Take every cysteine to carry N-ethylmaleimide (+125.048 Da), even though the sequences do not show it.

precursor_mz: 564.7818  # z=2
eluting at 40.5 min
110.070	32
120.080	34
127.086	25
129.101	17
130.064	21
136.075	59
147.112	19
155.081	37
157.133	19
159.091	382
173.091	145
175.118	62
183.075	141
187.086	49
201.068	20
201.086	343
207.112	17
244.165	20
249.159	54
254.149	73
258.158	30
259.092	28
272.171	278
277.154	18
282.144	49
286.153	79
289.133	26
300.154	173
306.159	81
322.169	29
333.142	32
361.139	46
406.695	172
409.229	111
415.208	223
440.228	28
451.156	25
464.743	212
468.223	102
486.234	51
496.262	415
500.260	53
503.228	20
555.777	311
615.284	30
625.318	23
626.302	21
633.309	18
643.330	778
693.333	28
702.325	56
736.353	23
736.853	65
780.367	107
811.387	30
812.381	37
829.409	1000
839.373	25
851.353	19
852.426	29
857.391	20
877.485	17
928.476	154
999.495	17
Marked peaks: 175.118 y1, 272.171 y2, 409.229 y3, 496.262 y4, 643.330 y5, 322.169 y5^2, 829.409 y6, 415.208 y6^2, 928.476 y7, 464.743 y7^2, 500.260 y8^2, 201.086 b2, 300.154 b3, 486.234 b4, 857.391 b7, 625.318 y5-H2O, 626.302 y5-NH3, 812.381 y6-NH3, 406.695 y6-NH3^2, 183.075 b2-H2O, 282.144 b3-H2O, 468.223 b4-H2O, 702.325 b6-H2O, 173.091 a2, 555.777 parent-H2O^2, 258.158 VW-CO internal, 286.153 VW internal, 110.070 immonium H, 120.080 immonium F, 159.091 immonium W
Top hit: EAVWFSHPR
Conf.: confident, 99%
Mods: none; Chemical formula: C53H73N15O13; Calculated mass: 1127.5512 Da; Precursor error: -1.9 ppm; Cleavages seen: 8 of 8; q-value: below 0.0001; Measured neutral mass: 1127.549 Da; Stretches of unproven order: none

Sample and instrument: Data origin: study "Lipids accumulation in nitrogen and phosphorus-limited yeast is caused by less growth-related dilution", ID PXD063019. Species in the dataset: Yarrowia lipolytica and Rhodotorula toruloides. Sample details: strain: IFO0880; material: cells; method: label-free data-dependent acquisition, Orbitrap Fusion Lumos. The proteins had been digested by trypsin. The fragmentation method was HCD.